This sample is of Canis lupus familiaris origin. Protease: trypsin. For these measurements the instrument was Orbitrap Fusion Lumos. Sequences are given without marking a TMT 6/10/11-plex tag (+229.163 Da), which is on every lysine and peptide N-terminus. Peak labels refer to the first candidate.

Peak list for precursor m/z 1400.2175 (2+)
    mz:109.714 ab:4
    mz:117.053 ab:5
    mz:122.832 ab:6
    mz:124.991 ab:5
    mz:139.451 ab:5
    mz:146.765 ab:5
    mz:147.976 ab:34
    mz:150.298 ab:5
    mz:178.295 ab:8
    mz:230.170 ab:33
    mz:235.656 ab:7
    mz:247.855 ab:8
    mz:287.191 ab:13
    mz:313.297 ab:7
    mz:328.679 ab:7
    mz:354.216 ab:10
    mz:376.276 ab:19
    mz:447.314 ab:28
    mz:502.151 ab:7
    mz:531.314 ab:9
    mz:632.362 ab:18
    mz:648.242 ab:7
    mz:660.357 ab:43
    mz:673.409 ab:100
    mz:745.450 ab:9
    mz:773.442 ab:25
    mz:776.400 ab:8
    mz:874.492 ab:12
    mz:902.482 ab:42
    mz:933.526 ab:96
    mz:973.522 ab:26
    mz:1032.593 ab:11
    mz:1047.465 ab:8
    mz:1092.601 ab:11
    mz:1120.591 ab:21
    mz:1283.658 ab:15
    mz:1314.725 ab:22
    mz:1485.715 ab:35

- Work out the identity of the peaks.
  230.170 cleaved tag, 287.191 b1, 376.276 y1, 447.314 y2, 531.314 b3, 632.362 a4, 660.357 b4, 673.409 y4, 745.450 a5, 773.442 b5, 874.492 a6, 902.482 b6, 933.526 y6, 973.522 b7, 1032.593 y7, 1092.601 a8, 1120.591 b8, 1283.658 b9, 1314.725 y10, 1485.715 b11

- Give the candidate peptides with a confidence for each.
  1. GPFELEAFYSDPQGVPYPEAK: very strong

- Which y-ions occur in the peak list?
  y1, y2, y4, y6, y7 and y10.

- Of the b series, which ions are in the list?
  b1, b3, b4, b5, b6, b7, b8, b9 and b11.